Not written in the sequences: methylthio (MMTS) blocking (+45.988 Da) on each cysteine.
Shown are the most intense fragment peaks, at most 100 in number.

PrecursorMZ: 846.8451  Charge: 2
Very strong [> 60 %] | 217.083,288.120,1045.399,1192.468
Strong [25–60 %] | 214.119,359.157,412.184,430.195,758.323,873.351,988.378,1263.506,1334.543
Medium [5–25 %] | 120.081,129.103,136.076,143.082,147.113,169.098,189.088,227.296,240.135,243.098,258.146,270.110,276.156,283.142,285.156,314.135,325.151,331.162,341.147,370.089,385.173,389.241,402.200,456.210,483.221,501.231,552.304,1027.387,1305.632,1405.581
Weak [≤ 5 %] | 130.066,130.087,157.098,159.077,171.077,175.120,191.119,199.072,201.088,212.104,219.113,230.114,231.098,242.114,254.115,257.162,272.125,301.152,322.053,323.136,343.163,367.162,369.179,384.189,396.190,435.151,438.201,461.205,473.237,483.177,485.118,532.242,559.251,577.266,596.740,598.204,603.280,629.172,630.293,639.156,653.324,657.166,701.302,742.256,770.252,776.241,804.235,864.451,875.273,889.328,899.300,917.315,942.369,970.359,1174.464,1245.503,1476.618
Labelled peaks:
y1 +K: 147.113
y2 +E: 276.156
y3 +L: 389.241
y4 +Y: 552.304
y5 +C: 701.302
y6 +G: 758.323
y7 +D: 873.351
y8 +N[Deamidated]: 988.378
y9 +G: 1045.399
y10 +F: 1192.468
y10^2: 596.740
y11 +A: 1263.506
y12 +A: 1334.543
y13 +A: 1405.581
y14 +A: 1476.618
b2 +SE: 217.083
b3 +A: 288.120
b4 +A: 359.157
b5 +A: 430.195
b6 +A: 501.231
y1-H2O: 129.103
y1-NH3: 130.087
y2-H2O: 258.146
y8-H2O: 970.359
y9-H2O: 1027.387
y10-H2O: 1174.464
y11-H2O: 1245.503
b2-H2O: 199.072
b3-H2O: 270.110
b4-H2O: 341.147
b5-H2O: 412.184
b6-H2O: 483.221
b7-H2O: 630.293
a2: 189.088
a4: 331.162
a5: 402.200
a6: 473.237
AA internal: 143.082
AF-CO internal: 191.119
EA internal: 201.088
AAA internal: 214.119
AF internal: 219.113
EAA-H2O internal: 254.115
EAA internal: 272.125
AAAA internal: 285.156
DGC internal: 322.053
EAAA internal: 343.163
GCY internal: 370.089
FGN[Deamidated]D internal: 435.151
GCYL internal: 483.177
DGCY internal: 485.118
F immonium: 120.081
Y immonium: 136.076
Possible sequences:
1) SEAAAAFGN[Deamidated]DGCYLEK (prob. 0.99)
Modified residues: deamidation on N9
Formula: C71H105N17O27S2
Monoisotopic mass: 1691.6807 Da
Precursor error: -3.0 ppm
Share of listed intensity explained: 81%

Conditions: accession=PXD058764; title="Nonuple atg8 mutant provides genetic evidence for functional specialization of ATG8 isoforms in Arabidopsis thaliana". The sample was obtained from Arabidopsis thaliana. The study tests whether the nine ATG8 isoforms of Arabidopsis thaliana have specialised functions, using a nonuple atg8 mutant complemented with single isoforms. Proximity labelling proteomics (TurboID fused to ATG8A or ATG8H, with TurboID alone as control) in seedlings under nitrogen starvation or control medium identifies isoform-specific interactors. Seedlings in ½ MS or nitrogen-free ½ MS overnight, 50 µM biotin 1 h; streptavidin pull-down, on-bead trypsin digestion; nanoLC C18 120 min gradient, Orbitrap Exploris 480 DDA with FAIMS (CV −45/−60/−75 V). Peptides were generated by digestion with trypsin. Instrument: Orbitrap Exploris 480 (fragmentation by HCD).